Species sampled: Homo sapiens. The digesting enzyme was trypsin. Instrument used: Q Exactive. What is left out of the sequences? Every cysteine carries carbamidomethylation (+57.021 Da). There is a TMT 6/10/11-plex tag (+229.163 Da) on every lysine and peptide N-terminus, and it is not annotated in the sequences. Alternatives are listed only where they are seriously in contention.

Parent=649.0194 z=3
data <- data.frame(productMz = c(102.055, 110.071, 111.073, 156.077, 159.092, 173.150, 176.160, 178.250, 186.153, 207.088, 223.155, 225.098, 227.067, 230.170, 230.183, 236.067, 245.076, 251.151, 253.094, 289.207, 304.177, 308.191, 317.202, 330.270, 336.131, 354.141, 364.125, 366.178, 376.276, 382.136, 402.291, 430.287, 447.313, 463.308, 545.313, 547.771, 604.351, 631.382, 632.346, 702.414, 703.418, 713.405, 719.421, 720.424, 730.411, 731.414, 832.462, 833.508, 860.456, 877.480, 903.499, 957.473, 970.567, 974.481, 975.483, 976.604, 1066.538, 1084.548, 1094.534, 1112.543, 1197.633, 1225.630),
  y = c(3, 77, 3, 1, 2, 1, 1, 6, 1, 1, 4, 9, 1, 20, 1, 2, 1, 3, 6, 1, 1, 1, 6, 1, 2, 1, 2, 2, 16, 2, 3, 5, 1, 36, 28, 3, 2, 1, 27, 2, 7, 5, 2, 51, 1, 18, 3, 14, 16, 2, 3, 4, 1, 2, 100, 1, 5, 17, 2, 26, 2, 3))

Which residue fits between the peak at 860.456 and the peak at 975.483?
The residue mass of aspartate (D) is 115.027, which matches the gap of 115.027.

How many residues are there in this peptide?
13 residues long.

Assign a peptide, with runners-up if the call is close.
1. SIDSVEDHLAWSK (confidence 0.99)

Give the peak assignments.
376.276 → y1
463.308 → y2
720.424 → y4
833.508 → y5
970.567 → y6
317.202 → b1
430.287 → b2
545.313 → b3
632.346 → b4
731.414 → b5
860.456 → b6
975.483 → b7
1112.543 → b8
1225.630 → b9
223.155 → y2-18^2
631.382 → y3-18
702.414 → y4-18
713.405 → b5-18
957.473 → b7-18
1094.534 → b8-18
547.771 → b8-18^2
289.207 → a1
402.291 → a2
604.351 → a4
703.418 → a5
832.462 → a6
1084.548 → a8
1197.633 → a9
225.098 → internal DH-28
227.067 → internal ED-18
245.076 → internal ED
251.151 → internal HL
253.094 → internal DH
364.125 → internal EDH-18
366.178 → internal DHL
382.136 → internal EDH
102.055 → E immonium
110.071 → H immonium
159.092 → W immonium
230.170 → tag ion
111.073 → H immonium iso1

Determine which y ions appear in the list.
y1, y2, y4, y5 and y6.

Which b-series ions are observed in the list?
b1, b2, b3, b4, b5, b6, b7, b8 and b9.